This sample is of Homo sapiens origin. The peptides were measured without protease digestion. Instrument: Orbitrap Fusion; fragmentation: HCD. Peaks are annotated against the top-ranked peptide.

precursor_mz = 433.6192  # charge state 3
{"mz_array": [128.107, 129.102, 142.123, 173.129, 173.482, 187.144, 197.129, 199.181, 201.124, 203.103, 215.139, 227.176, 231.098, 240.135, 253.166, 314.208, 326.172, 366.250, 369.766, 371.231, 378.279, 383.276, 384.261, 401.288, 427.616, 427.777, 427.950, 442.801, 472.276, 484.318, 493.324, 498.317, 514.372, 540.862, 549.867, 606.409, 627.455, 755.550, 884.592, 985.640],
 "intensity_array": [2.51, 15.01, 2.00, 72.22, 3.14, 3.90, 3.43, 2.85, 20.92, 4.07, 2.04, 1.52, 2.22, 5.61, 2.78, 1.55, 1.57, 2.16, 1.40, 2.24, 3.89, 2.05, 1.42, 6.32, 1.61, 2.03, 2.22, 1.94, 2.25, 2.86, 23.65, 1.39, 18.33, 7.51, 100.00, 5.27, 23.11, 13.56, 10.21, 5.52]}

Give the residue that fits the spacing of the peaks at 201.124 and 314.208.
The observed gap, 113.084, agrees with the residue mass of leucine or isoleucine (L/I), 113.084.

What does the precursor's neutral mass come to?
The neutral mass is 1297.836 Da, from (m/z − 1.00728) × 3.

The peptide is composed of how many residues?
11 residues in total.

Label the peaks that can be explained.
401.288 y3 | 514.372 y4 | 627.455 y5 | 755.550 y6 | 378.279 y6^2 | 884.592 y7 | 442.801 y7^2 | 985.640 y8 | 493.324 y8^2 | 549.867 y9^2 | 606.409 y10^2 | 201.124 b2 | 314.208 b3 | 227.176 y2-H2O | 383.276 y3-H2O | 384.261 y3-NH3 | 369.766 y6-NH3^2 | 484.318 y8-H2O^2 | 540.862 y9-H2O^2 | 173.129 a2 | 427.616 parent-H2O^3 | 187.144 int. LT-CO | 197.129 int. LT-H2O | 203.103 int. TE-CO | 215.139 int. LT | 231.098 int. TE | 371.231 int. EKL | 472.276 int. LTEK | 427.950 parent-H2O^3 isotope

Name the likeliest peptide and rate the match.
#1 SLLTEKLLRLL (almost certain, 99%)

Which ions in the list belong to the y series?
y3, y4, y5, y6, y7, y8, y9 and y10.

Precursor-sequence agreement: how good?
Taking 433.6184 as the calculated m/z, the error equals +1.9 ppm.

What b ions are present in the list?
b2 and b3.